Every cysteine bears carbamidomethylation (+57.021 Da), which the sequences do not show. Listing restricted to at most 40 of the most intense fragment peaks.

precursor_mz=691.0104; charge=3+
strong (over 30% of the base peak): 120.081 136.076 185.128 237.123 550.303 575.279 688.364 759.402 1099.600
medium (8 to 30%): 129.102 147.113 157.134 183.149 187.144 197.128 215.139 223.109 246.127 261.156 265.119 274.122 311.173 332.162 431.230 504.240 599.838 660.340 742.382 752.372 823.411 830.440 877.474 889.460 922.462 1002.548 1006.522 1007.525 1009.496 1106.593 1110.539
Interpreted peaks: 147.113: y1, 261.156: y2, 504.240: y4, 575.279: y5, 688.364: y6, 922.462: y8, 1009.496: y9, 1110.539: y10, 215.139: b2, 660.340: b6, 759.402: b7, 830.440: b8, 129.102: y1-18, 197.128: b2-18, 311.173: b3-18, 742.382: b7-17, 187.144: a2, 157.134: int AL-28, 185.128: int AL, 332.162: int PYA, 431.230: int PYAV, 136.076: imm(Y)
Proposed peptide: LTNPYAVAMTSYALANENK - 99%
PTMs: none
Molecular formula: C91H143N23O30S
Theoretical neutral mass: 2070.0092 Da
Error: +0.1 ppm
Intensity explained: 58%
Cleavages seen: 12 of 18
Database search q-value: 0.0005
Protein: Complement component c3-1 (C3, F8R8R0)
Position in protein: 1173-1191
Protein's organism: Dicentrarchus labrax
Cleavage: one end was not made by the enzyme

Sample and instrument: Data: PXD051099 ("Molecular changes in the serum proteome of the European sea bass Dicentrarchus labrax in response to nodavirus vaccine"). Source organism: Dicentrarchus labrax. The sample: material: blood serum. Digestion of the proteins employed trypsin. Data were collected on Orbitrap Exploris 480.